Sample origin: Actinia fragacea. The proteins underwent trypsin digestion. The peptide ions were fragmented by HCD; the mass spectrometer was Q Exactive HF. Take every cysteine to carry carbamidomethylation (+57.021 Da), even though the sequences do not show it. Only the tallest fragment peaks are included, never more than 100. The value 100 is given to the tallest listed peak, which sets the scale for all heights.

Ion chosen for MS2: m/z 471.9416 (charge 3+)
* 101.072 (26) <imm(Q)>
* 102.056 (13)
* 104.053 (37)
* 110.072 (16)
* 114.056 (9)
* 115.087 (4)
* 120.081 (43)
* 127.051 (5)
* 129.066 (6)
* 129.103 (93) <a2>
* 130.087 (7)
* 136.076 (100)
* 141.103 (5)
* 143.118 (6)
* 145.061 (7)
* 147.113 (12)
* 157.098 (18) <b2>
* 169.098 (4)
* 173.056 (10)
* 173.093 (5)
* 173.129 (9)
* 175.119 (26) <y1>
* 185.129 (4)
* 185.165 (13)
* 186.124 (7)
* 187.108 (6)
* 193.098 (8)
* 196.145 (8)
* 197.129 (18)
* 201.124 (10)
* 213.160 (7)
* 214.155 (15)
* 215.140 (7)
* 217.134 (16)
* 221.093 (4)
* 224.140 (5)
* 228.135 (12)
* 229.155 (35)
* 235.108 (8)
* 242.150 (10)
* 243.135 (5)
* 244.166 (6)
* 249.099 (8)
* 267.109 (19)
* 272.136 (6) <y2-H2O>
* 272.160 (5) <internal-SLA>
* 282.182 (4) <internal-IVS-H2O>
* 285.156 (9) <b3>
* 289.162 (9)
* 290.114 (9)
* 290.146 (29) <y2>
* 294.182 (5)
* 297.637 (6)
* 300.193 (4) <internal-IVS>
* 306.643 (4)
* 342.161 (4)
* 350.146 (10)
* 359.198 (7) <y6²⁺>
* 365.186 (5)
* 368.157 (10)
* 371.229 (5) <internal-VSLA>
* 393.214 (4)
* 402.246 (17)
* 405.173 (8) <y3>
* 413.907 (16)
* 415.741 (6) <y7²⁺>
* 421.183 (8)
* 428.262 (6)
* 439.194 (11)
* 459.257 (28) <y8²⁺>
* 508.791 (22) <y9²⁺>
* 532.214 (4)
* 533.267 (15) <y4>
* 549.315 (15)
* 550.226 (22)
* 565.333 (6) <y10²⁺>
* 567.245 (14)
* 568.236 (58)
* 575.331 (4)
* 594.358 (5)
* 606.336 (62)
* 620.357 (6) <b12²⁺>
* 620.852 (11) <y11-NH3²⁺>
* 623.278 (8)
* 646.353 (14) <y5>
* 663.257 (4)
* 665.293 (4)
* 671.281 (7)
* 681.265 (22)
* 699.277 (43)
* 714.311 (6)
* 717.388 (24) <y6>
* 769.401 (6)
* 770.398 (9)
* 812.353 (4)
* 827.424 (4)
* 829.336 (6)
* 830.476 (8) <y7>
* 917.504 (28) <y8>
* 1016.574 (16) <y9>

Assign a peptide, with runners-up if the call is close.
GVQIVSLAIKDDR
P(correct): 99%

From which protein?
Uncharacterized protein LOC116296661 (LOC116296661, A0A6P8I7A6, Actinia tenebrosa), residues 74 to 86.

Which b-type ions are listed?
b2, b3 and b12.

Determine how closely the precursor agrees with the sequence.
Error +3.0 ppm vs. calculated m/z 471.9402.